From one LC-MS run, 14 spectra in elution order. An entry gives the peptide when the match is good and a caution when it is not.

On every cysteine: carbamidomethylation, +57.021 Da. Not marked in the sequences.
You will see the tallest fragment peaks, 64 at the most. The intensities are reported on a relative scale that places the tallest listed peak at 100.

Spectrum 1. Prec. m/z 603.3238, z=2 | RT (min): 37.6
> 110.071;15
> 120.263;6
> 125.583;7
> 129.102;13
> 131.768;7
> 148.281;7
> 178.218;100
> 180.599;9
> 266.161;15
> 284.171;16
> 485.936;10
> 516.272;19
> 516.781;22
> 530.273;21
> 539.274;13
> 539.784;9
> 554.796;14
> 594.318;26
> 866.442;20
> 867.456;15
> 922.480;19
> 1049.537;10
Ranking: not identified

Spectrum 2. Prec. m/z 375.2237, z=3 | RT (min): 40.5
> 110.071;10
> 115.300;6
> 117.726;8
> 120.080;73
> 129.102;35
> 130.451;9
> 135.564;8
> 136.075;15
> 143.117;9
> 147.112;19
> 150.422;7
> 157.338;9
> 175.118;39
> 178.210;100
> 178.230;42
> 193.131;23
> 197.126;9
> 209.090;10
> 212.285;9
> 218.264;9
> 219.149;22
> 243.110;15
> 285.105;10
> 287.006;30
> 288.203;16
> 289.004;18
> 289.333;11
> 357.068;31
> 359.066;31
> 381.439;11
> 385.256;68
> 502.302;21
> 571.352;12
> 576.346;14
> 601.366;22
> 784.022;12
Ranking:
1) KQAGPASVPLR 55%
2) none of these 45%
Fragment ions: y1 (175.12), y2 (288.20), y3 (385.26), y3^2 (193.13), y5 (571.35), b2-H2O^2 (120.08)

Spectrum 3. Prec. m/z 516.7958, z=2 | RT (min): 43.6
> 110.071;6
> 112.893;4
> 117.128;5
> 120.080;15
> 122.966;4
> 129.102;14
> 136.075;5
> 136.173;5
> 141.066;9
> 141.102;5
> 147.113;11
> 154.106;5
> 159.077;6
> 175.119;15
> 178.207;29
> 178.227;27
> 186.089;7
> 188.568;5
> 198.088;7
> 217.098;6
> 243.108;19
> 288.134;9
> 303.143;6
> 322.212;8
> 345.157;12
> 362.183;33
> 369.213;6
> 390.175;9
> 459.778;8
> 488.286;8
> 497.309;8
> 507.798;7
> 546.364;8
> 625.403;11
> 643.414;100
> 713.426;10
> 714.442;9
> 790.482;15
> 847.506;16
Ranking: unknown

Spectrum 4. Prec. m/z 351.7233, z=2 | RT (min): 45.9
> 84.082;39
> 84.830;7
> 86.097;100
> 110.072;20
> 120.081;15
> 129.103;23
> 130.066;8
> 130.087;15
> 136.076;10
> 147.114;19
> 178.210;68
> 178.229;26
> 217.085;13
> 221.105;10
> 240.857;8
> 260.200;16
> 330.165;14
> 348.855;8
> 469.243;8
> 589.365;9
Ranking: no reliable match

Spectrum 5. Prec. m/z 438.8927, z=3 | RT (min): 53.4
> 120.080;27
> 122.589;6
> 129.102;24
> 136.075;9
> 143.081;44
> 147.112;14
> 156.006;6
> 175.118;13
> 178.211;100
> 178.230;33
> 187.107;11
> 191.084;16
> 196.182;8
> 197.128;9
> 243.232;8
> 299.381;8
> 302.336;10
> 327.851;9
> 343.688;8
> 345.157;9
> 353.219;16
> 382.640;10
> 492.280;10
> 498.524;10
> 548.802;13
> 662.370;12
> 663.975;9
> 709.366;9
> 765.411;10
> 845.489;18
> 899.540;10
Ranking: not identified

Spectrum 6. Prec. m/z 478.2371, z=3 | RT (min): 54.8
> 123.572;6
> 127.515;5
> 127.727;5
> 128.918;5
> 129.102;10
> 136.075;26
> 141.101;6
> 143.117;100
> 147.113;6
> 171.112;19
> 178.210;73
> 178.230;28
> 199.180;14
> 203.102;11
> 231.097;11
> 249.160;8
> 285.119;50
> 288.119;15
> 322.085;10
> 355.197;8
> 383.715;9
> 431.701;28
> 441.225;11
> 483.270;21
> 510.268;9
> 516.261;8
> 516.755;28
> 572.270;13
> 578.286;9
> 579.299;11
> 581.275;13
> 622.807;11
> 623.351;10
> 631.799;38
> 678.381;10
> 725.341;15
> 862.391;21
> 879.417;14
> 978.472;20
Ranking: no reliable match

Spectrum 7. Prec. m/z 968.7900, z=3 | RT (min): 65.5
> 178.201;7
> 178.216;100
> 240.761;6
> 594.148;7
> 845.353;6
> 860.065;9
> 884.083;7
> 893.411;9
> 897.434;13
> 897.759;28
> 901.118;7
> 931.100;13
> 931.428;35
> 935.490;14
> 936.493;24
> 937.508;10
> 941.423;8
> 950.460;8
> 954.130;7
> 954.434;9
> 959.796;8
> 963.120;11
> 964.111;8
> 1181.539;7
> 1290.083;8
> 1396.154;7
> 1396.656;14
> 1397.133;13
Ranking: unidentified

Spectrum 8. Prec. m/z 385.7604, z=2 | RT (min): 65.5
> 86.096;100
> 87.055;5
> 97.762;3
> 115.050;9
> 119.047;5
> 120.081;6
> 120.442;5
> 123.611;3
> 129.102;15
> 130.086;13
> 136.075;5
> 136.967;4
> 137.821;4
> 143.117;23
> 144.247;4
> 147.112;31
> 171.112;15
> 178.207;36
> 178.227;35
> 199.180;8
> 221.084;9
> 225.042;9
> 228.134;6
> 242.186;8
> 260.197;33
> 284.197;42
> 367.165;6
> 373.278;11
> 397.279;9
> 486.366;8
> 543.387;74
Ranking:
1) GGLGLILK 95%
Fragment ions: y1 (147.11), y2 (260.20), y3 (373.28), y4 (486.37), y5 (543.39), b2 (115.05), b3 (228.13), y1-H2O (129.10), y1-NH3 (130.09), y2-H2O (242.19), a2 (87.06), int GL-CO (143.12), int GL (171.11), int LGL (284.20), int LGLI (397.28), imm. L/I (86.10)

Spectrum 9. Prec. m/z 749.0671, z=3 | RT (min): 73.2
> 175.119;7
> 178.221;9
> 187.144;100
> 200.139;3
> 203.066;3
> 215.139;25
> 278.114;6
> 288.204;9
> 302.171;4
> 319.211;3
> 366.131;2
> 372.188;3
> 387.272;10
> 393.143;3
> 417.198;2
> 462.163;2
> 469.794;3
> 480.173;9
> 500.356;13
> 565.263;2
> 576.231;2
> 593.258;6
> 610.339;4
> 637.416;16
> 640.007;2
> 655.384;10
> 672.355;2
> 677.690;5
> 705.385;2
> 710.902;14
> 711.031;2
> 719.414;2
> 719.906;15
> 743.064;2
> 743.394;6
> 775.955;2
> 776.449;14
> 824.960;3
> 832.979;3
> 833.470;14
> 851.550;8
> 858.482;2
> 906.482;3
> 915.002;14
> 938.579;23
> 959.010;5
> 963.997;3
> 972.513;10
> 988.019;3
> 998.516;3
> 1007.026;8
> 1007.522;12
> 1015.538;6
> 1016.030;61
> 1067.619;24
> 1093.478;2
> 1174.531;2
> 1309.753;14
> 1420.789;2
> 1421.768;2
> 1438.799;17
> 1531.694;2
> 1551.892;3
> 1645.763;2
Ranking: unidentified

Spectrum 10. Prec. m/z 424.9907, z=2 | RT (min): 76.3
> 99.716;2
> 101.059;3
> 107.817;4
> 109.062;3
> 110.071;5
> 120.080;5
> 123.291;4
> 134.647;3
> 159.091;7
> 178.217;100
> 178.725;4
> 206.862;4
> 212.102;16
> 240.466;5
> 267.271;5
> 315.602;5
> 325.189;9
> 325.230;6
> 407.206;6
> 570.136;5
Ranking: none found

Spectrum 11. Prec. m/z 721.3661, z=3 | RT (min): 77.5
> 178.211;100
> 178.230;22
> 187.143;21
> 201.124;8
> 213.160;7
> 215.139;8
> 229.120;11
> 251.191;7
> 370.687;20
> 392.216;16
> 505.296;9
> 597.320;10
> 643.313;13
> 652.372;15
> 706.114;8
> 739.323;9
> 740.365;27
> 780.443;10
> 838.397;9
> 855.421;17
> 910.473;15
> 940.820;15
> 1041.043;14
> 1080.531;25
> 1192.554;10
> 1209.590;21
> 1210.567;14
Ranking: no peptide assigned

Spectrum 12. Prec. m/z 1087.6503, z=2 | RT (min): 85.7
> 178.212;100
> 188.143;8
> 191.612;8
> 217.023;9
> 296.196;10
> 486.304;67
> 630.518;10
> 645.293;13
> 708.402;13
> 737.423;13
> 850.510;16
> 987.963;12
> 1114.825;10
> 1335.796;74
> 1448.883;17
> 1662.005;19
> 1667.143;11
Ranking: none found

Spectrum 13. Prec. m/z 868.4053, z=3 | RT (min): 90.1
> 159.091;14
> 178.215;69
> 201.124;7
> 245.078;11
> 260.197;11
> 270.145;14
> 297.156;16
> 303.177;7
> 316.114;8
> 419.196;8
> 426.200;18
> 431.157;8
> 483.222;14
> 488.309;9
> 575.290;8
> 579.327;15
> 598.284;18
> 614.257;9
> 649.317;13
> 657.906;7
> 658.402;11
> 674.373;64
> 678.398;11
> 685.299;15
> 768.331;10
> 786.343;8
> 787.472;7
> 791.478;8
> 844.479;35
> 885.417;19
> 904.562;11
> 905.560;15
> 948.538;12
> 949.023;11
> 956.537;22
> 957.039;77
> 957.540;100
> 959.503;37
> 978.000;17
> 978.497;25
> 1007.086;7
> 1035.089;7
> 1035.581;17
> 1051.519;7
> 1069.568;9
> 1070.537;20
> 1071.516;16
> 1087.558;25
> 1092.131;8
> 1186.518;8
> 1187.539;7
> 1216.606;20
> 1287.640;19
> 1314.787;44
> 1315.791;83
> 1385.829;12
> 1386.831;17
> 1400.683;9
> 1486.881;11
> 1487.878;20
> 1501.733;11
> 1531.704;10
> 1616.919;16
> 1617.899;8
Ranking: none found

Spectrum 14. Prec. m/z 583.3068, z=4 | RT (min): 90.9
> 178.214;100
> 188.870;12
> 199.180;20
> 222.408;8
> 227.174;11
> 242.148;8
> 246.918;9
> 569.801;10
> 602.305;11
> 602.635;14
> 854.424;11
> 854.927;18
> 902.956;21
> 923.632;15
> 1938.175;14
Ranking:
1) LLLADPPLMHK[GG]YEEFMLR 60%
2) none of these 40%
Fragment ions: y12^2 (854.42), y13^2 (902.96), y13^3 (602.31), b2 (227.17), a2 (199.18), y13^3 M+1 (602.64), y12^2 M+1 (854.93)

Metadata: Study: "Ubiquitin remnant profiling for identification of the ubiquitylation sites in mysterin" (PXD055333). The sample material stems from Homo sapiens. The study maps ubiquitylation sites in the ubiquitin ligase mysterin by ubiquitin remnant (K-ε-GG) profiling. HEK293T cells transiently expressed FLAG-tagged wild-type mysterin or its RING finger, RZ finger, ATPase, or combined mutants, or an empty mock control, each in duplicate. Conditions of this sample: strain: HEK293T; material: cells; genotype: mysterin RZ finger mutant (H4509A) overexpression; extract: K-ε-GG ubiquitin remnant peptide enrichment. The protease used was trypsin. MS/MS on Orbitrap Fusion Lumos, fragmentation by HCD.